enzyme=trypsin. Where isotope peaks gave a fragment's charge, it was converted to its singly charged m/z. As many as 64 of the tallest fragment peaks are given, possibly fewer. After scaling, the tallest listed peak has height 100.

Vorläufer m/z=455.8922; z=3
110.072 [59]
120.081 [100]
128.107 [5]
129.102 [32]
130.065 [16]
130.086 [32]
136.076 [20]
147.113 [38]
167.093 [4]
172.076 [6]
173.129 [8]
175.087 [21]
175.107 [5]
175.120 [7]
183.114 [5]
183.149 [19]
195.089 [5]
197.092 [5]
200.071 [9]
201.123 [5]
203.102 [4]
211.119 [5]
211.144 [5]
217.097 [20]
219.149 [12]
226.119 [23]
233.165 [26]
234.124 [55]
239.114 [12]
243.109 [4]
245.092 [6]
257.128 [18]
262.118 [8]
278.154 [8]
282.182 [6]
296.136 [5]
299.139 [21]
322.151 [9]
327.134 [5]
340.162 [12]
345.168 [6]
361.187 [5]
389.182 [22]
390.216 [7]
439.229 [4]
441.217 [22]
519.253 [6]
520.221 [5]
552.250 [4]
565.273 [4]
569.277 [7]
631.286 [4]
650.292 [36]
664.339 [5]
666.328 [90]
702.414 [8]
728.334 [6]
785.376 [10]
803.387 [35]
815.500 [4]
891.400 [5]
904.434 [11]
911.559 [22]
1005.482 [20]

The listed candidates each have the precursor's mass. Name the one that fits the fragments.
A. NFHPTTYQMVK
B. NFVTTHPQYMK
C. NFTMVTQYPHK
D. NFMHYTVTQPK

Answer: B
The counts of b and y ions that match are 3 for A, 10 for B, 2 for C and 2 for D.

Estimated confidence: 0.99
Assigned peaks: Imm-F 120.08, y5+ 666.33, Imm-H 110.07, a2+ 234.12, y1+ 147.11, y6+ 803.39, y1-H2O+ 129.10, y1-NH3+ 130.09, internal PQ 226.12, y3+ 441.22, internal PQY 389.18, Imm-Y 136.08, y8+ 1005.48, internal TH 239.11, internal TTH 340.16, y7+ 904.43, internal TTH-H2O 322.15, y2+ 278.15, b2+ 262.12, internal VT-CO 173.13, y4+ 569.28, b2-NH3+ 245.09, internal PQYM 520.22, internal VT 201.12, internal TH-CO 211.12, internal VT-H2O 183.11, b3+ 361.19, internal TT-CO 175.11, internal VTTH 439.23, internal TT 203.10, y4-NH3+ 552.25